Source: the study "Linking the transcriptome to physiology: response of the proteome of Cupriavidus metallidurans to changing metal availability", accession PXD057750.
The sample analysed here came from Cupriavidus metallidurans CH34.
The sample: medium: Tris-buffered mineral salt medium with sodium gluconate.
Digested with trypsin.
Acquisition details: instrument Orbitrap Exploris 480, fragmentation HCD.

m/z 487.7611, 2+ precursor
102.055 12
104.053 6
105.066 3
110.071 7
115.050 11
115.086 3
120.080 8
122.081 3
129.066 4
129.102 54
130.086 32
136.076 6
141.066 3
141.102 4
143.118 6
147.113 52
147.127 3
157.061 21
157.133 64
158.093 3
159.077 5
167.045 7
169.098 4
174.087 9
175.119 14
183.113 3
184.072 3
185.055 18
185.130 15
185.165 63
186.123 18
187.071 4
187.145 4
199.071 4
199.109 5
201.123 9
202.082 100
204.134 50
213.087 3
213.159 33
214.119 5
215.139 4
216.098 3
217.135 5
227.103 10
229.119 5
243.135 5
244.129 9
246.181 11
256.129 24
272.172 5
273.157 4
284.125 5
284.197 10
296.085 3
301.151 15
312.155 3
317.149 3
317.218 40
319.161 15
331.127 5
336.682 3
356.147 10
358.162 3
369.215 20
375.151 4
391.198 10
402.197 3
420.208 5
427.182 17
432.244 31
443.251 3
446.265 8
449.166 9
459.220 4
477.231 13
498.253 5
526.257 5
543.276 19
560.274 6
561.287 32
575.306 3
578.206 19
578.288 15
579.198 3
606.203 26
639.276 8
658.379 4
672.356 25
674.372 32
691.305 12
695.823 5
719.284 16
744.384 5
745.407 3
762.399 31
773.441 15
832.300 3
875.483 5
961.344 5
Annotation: 147.113 (y1+), 204.134 (y2+), 317.218 (y3+), 432.244 (y4+), 561.287 (y5+), 674.372 (y6+), 773.441 (y7+), 202.082 (b2+), 301.151 (b3+), 543.276 (b5+), 129.102 (y1-H2O+), 130.086 (y1-NH3+), 186.123 (y2-H2O+), 184.072 (b2-H2O+), 185.055 (b2-NH3+), 284.125 (b3-NH3+), 174.087 (a2+), 273.157 (a3+), 358.162 (int. IEN[Deamidated]), 102.055 (imm(E))
Candidate: SNVIEN[Deamidated]LGK, high
Modified residues: deamidation on N6 | Formula: C41H71N11O16 | Calculated mass: 973.5080 Da | Mass error: -0.4 ppm | Cleavages seen: 7 of 8 | Source protein: Trigger factor (tig, Q1LM61) | Position in protein: 2-10 | Species: Cupriavidus metallidurans | Measured neutral mass: 973.508 Da | Stretches of unproven order: S1-N2